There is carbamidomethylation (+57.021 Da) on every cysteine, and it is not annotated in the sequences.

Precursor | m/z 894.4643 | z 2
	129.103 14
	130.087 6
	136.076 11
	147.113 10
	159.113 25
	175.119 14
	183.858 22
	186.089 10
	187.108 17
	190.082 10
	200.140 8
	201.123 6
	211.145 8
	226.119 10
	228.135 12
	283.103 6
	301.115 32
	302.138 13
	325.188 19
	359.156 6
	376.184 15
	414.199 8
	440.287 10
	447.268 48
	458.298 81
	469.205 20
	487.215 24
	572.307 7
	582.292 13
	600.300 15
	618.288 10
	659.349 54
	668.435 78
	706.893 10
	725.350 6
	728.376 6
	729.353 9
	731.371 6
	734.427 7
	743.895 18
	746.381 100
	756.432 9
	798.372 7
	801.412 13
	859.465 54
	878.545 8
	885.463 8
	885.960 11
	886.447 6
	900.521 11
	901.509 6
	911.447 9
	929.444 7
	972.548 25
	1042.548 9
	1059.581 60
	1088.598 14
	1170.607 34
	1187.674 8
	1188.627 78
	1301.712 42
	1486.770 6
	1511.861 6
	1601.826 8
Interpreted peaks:
129.103: y1-H2O
130.087: y1-NH3
147.113: y1
159.113: a2
186.089: int. GQ
187.108: b2
201.123: int. SL
301.115: int. N(+0.98)GQ
302.138: b3
359.156: b4
414.199: int. N(+0.98)GQI
447.268: y4
469.205: b5-H2O
487.215: b5
572.307: a6
582.292: b6-H2O
600.300: b6
659.349: y6
728.376: y7-H2O
743.895: y14^2
746.381: y7
798.372: b8-H2O
801.412: y15^2
859.465: y8
885.463: prec-H2O^2
885.960: prec-H2O^2+i
911.447: b9-H2O
972.548: y9
1042.548: b10
1059.581: y10
1170.607: y11-H2O
1188.627: y11
1301.712: y12
1601.826: y15
Ranking:
* SVN(+0.98)GQIESLISPDGSRK, 99%
Modified residues: deamidation on N3; Explained intensity: 65%; Bonds covered: 12 of 16; From protein: Collagen alpha-1(III) chain (COL3A1, P02461); Position in protein: 1240-1256; Species: Homo sapiens

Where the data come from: Sample species: Homo sapiens. Recorded for this sample: material: high-grade serous ovarian tumour tissue; clinical group: high-grade serous ovarian cancer. Peptides were produced with trypsin as the protease. Spectra were acquired by HCD fragmentation.